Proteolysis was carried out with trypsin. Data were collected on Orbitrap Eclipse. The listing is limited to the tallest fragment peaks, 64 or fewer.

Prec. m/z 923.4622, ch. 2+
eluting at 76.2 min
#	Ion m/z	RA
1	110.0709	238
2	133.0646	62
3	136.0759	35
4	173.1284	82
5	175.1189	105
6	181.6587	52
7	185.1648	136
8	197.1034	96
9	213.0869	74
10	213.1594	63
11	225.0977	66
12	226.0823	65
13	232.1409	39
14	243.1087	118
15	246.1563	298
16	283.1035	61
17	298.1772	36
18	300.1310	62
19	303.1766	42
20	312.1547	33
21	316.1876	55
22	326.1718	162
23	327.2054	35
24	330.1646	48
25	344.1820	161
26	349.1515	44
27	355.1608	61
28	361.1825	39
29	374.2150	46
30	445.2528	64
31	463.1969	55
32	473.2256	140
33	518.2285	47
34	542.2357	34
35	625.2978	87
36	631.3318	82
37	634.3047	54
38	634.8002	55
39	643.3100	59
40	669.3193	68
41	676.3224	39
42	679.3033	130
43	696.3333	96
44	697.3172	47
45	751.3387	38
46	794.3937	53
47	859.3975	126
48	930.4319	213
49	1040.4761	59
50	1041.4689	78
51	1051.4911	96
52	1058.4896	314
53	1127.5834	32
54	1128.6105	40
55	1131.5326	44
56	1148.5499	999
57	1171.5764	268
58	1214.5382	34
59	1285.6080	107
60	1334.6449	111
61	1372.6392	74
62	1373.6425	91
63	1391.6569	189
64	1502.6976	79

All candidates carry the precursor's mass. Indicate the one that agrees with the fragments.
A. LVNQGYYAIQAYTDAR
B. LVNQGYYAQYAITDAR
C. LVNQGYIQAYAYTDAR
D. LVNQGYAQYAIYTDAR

Best fit: C
How many b and y ions match? 10 for A, 9 for B, 13 for C and 10 for D.

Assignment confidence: firm, 99%
Peak identities: y1 (175.1189) | y2 (246.1563) | y3 (361.1825) | y5 (625.2978) | y6 (696.3333) | y7 (859.3975) | y8 (930.4319) | y9 (1058.4896) | y10 (1171.5764) | y11 (1334.6449) | y12 (1391.6569) | b2 (213.1594) | b3 (327.2054) | y6-17 (679.3033) | y9-18 (1040.4761) | y9-17 (1041.4689) | y12-18 (1373.6425) | y13-17 (1502.6976) | a2 (185.1648) | int. NQG (300.1310) | int. QGY (349.1515) | int. NQGY (463.1969) | immonium Y (136.0759)